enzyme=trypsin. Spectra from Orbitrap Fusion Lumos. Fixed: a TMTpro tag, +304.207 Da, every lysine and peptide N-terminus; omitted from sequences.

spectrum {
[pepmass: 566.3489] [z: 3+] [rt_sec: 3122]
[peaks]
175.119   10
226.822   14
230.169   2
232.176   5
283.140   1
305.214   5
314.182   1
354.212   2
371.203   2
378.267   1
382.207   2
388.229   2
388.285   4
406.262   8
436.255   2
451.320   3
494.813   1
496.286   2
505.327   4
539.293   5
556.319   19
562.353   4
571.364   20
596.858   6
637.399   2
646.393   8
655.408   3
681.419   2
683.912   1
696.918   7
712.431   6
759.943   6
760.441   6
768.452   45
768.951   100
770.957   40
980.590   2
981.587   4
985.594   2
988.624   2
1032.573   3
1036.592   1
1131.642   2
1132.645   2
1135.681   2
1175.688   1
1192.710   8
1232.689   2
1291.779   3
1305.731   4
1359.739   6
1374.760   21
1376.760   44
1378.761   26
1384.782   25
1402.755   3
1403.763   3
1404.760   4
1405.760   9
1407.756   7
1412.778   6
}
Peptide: TVGFKPAGGVR
Conf.: 0.99
Molecular formula: C65[13C]14H131N17[15N]4O19; Theoretical neutral mass: 1696.0281 Da; Error: -1.9 ppm; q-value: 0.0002; Measured neutral mass: 1696.025 Da
What each peak is:
175.119 → y1+
283.140 → internal-PAGG
305.214 → intact tag
314.182 → y3-NH3+
371.203 → y4-NH3+
378.267 → a1+
382.207 → internal-PAGGV
388.229 → y4+
406.262 → b1+
494.813 → y7++
505.327 → b2+
539.293 → y6-NH3+
556.319 → y6+
562.353 → b3+
571.364 → b5++
596.858 → y9++
637.399 → internal-GFK
646.393 → y10++
655.408 → b7++
683.912 → b8++
712.431 → b9++
988.624 → y7+
1135.681 → y8+
1175.688 → y9-NH3+
1192.710 → y9+
1291.779 → y10+